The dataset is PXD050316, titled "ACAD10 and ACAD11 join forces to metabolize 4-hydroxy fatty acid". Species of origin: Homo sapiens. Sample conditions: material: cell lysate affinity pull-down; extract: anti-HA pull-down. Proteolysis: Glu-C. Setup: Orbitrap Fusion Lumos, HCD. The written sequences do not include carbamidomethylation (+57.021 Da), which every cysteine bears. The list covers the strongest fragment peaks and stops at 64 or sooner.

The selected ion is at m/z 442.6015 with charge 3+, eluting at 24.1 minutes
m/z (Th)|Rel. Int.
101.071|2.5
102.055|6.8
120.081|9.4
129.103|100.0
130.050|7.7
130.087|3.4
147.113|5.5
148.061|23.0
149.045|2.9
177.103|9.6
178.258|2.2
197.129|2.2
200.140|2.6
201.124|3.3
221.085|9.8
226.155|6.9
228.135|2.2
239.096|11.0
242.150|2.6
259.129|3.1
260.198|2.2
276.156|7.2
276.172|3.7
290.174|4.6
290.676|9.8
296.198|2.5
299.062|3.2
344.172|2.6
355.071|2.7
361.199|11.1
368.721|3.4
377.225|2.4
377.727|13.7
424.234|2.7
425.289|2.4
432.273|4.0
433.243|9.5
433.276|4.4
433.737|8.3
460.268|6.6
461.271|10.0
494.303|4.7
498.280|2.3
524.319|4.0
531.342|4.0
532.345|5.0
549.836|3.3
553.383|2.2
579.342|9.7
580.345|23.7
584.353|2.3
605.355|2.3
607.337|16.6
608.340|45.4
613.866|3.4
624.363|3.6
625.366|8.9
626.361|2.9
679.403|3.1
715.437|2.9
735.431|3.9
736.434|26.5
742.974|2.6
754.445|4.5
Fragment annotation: {"101.071": "imm(Q)", "129.103": "y1-18", "130.087": "y1-17", "147.113": "y1", "200.140": "a2", "228.135": "b2", "260.198": "y2", "498.280": "b4", "549.836": "y10(2+)", "605.355": "y11-17(2+)", "613.866": "y11(2+)", "715.437": "y7"}
Likeliest peptide: VQNRIPSGTILK, probability 90%
Formula: C58H104N18O17; Monoisotopic mass: 1324.7827 Da; Error: -0.0 ppm; Matched intensity: 25%; Cleavages seen: 6 of 11; Protein: Acyl-CoA dehydrogenase family member 10 (ACAD10, Q6JQN1); Protein positions: 66-77; Protein's organism: Homo sapiens; Neutral mass: 1324.783 Da; Peptide ends: one end was not made by the enzyme; Order not shown by the fragments: N3-R4, P6-I10